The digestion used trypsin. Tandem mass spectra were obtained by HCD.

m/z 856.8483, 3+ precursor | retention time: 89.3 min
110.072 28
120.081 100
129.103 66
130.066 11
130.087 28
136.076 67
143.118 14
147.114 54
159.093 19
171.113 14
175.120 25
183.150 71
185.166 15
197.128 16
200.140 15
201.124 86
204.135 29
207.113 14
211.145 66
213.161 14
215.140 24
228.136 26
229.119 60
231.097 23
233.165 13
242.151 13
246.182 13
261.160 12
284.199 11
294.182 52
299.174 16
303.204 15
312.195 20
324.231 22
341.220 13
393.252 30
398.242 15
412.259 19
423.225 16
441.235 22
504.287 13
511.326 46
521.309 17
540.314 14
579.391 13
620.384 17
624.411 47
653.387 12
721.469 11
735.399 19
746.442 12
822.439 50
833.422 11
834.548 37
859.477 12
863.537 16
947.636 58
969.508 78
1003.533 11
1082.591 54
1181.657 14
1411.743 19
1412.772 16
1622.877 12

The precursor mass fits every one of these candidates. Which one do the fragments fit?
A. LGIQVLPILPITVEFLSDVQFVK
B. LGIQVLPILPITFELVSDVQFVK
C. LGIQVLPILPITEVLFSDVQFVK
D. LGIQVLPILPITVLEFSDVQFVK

Choose C, LGIQVLPILPITEVLFSDVQFVK.

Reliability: probable, 90%
Fragment ions:
ion	m/z
imm. F	120.081
y1-H2O	129.103
y1-NH3	130.087
a2	143.118
y1	147.114
b2	171.113
internal LP-CO	183.150
internal VL-CO	185.166
y3(2+)	197.128
internal QV-CO	200.140
internal EV-CO	201.124
internal LP	211.145
internal VL	213.161
internal IT	215.140
internal QV	228.136
internal EV	229.119
internal TE	231.097
internal IQ	242.151
y2	246.182
y4(2+)	261.160
b3	284.199
internal PIT-H2O	294.182
internal GIQ	299.174
internal PIT	312.195
internal LPI	324.231
internal IQV	341.220
y3	393.252
internal GIQV	398.242
b4	412.259
internal PITE	441.235
y4-NH3	504.287
b5	511.326
y4	521.309
y5	620.384
b6	624.411
internal PITEVL	653.387
b7	721.469
y6	735.399
y7	822.439
b8	834.548
y15-NH3(2+)	859.477
b9	947.636
y8	969.508
y9	1082.591
y10	1181.657
y12	1411.743